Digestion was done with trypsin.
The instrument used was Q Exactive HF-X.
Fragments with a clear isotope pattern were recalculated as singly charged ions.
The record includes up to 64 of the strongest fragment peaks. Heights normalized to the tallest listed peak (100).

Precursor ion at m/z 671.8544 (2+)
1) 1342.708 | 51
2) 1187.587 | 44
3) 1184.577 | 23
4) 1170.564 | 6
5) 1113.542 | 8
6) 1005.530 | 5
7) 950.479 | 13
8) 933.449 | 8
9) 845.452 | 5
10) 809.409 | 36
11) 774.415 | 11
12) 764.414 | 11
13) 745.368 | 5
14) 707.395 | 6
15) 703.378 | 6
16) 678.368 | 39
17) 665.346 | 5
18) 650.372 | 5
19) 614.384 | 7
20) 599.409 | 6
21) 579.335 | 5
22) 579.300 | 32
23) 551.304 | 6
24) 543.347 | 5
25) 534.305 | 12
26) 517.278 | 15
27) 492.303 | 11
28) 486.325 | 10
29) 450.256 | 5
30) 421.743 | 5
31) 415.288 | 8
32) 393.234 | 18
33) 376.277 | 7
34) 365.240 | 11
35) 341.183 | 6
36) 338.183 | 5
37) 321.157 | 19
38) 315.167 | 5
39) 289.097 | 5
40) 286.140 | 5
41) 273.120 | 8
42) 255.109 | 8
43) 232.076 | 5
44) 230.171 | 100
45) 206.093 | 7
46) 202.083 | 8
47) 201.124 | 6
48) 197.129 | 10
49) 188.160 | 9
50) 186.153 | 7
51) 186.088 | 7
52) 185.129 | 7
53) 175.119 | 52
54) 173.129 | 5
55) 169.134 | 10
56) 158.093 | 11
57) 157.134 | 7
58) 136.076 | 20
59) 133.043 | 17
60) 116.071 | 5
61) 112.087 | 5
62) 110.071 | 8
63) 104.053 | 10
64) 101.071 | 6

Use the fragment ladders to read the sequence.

The precursor at m/z 671.8544, charge 2+, has a neutral mass of 1341.694 Da.

Starting from water plus a proton (19.018), the y series reads from the C-terminus:
y1 175.119: +156.101 = R
y2 338.183: +163.064 = Y
y4 534.305: +196.122 = a gap that fits P + V (order open)
y5 665.346: +131.041 = M
y6 764.414: +99.068 = V
y 950.479: +186.065 = a gap that fits W, or A + D, or E + G (order open)
MH+ minus the last y ion: 392.22 = Y with the terminal +229.16

b ladder, read from the N-terminal end, beginning with a proton (1.007):
b1 393.234: +392.227 = Y with the terminal +229.16
b2 450.256: +57.022 = G
b3 579.300: +129.044 = E
b4 678.368: +99.068 = V
b5 809.409: +131.041 = M
b7 1005.530: +196.121 = a gap that fits P + V (order open)
Beyond the last b ion, up to the whole peptide (MH+, less water): 319.16 = a gap that fits R + Y (order open)

Partial sequence: [TMT6plex]-YGEVM<gap 196.121>YR.

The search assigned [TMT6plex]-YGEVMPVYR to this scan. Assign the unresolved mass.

196.121: PV, 196.121 by calculation
The whole peptide comes to 1341.695 Da, against 1341.694 measured.

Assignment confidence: very strong
Labelled peaks: 104.053: immonium M | 112.087: immonium R-17 | 136.076: immonium Y | 158.093: y_1-17 | 169.134: int(PV-28) | 175.119: y_1 | 197.129: int(PV) | 230.171: cleaved tag | 286.140: int(GEV) | 321.157: y_2-17 | 338.183: y_2 | 365.240: a_1 | 393.234: b_1 | 450.256: b_2 | 517.278: y_4-17 | 534.305: y_4 | 551.304: a_3 | 579.300: b_3 | 650.372: a_4 | 665.346: y_5 | 678.368: b_4 | 764.414: y_6 | 809.409: b_5 | 933.449: y_8-17 | 950.479: y_8 | 1005.530: b_7 | 1342.708: precursor